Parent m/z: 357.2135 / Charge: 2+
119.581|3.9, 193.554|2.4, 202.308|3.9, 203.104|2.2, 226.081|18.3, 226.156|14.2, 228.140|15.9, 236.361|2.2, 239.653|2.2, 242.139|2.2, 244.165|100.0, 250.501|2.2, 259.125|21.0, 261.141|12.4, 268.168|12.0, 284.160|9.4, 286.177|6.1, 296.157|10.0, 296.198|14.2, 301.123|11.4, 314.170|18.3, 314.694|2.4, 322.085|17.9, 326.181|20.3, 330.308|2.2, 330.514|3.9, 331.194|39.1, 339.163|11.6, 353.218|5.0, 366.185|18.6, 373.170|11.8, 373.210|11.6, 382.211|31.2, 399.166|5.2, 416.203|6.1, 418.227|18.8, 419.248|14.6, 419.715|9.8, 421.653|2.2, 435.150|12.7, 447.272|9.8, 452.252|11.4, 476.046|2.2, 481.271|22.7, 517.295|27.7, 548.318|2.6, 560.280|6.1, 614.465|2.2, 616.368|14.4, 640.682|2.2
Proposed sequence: PVVSSPK
Probability correct: 0.98
Modifications: none | Formula: C32H56N8O10 | Calculated mass: 712.4119 Da | Matched intensity: 42% | Cleavages seen: 5 of 6 | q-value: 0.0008 | Protein match: Glutamine synthetase (glnA, P0A9C7) | Residues: 347-353
Ions assigned:
mz,ion
244.165,y2
331.194,y3
418.227,y4
517.295,y5
616.368,y6
296.198,b3
226.156,y2-H2O
314.170,y3-NH3
452.252,b5-H2O
286.177,internal VVS

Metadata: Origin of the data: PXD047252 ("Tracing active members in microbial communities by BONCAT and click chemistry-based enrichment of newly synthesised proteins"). The study covers Saccharomyces cerevisiae and Escherichia coli str. K-12 substr. W3110. The digestion used trypsin. The instrument was Bruker Daltonics timsTOF series.